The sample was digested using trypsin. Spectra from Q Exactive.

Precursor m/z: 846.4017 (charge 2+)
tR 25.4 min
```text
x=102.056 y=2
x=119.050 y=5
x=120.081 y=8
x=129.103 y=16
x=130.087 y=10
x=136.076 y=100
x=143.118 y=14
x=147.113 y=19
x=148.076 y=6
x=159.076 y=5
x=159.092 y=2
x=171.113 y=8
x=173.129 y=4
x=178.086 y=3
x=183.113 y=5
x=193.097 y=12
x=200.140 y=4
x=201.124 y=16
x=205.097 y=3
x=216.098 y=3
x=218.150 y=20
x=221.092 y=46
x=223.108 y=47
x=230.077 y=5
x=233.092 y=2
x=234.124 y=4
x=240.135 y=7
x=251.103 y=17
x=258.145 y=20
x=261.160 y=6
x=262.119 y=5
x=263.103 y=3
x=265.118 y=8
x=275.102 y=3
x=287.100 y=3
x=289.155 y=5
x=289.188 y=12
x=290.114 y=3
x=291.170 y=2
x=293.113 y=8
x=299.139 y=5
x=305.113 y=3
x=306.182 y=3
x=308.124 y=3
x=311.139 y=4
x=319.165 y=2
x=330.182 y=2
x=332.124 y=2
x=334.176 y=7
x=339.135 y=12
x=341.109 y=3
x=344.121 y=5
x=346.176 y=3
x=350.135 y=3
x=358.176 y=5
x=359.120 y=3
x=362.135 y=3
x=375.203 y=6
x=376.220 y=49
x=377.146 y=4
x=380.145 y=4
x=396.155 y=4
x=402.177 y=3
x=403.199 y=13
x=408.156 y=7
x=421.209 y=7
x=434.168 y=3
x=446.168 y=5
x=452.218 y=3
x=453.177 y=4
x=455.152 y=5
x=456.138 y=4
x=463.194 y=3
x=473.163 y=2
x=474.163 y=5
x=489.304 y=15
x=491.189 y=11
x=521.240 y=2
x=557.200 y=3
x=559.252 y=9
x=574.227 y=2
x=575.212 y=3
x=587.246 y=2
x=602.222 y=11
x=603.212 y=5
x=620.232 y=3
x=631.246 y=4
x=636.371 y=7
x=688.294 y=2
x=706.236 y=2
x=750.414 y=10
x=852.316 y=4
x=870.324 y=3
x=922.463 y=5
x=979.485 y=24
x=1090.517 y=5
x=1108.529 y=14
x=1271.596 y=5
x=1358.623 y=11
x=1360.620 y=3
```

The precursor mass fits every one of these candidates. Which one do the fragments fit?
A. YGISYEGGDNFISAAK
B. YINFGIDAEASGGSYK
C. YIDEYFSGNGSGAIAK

YGISYEGGDNFISAAK, choice A. Looking at matched b and y ions, we get 15 for A, 1 for B and 2 for C.

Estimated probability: 0.99
Marked peaks: immonium Y (136.076) | y4 (376.220) | internal SY-CO (223.108) | b2 (221.092) | y10 (979.485) | internal GIS (258.145) | y2 (218.150) | y1 (147.113) | internal SY (251.103) | y1-H2O (129.103) | y2-NH3 (201.124) | y5 (489.304) | internal GI-CO (143.118) | y11 (1108.529) | b4-H2O (403.199) | a2 (193.097) | y3 (289.188) | y13 (1358.623) | y1-NH3 (130.087) | y7 (750.414) | internal GI (171.113) | internal YE (293.113) | immonium F (120.081) | internal YE-CO (265.118) | y6 (636.371) | b3 (334.176) | b4 (421.209) | internal GIS-H2O (240.135) | internal FI (261.160) | internal NFI (375.203) | y9 (922.463) | y12 (1271.596) | internal NF (262.119) | internal DN (230.077) | y11-H2O (1090.517) | internal SA (159.076) | internal GGDN (344.121) | y2-H2O (200.140) | internal DNF (377.146) | internal SYE (380.145) | internal NF-CO (234.124) | internal YEG (350.135) | a3 (306.182) | internal SYE-H2O (362.135) | internal GDN (287.100) | internal GDNF (434.168) | internal EGGD (359.120) | internal YE-H2O (275.102) | immonium E (102.056) | internal YEG-H2O (332.124) | internal SY-H2O (233.092)